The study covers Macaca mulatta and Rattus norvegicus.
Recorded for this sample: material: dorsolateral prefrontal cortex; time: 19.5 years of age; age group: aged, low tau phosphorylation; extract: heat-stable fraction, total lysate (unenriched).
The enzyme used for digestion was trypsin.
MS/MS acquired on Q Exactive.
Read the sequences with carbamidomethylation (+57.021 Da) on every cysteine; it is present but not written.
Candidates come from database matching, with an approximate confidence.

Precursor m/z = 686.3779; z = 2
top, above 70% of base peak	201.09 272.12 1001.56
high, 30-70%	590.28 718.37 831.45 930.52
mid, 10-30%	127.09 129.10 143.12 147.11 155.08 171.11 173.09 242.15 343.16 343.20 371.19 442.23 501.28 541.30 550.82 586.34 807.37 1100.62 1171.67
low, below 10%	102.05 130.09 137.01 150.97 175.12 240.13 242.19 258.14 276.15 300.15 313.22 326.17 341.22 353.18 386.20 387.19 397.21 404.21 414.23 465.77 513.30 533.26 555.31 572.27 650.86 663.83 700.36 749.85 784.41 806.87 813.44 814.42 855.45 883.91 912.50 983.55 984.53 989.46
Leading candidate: GLEANKLELQEK
Confidence: near certain, 99%
PTMs: none
Calculated monoisotopic mass: 1370.7405 Da
Precursor error: +0.5 ppm
Explained intensity: 30%
Bonds covered: 7 of 11
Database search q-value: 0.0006
Organism: Macaca mulatta
Peak assignments: {"147.11": "y1+", "276.15": "y2+", "404.21": "y3+", "1001.56": "y8+", "501.28": "y8++", "171.11": "b2+", "300.15": "b3+", "371.19": "b4+", "855.45": "b8+", "129.10": "y1-H2O+", "130.09": "y1-NH3+", "258.14": "y2-H2O+", "386.20": "y3-H2O+", "387.19": "y3-NH3+", "983.55": "y8-H2O+", "984.53": "y8-NH3+", "353.18": "b4-H2O+", "143.12": "a2+", "343.20": "a4+", "102.05": "E immonium"}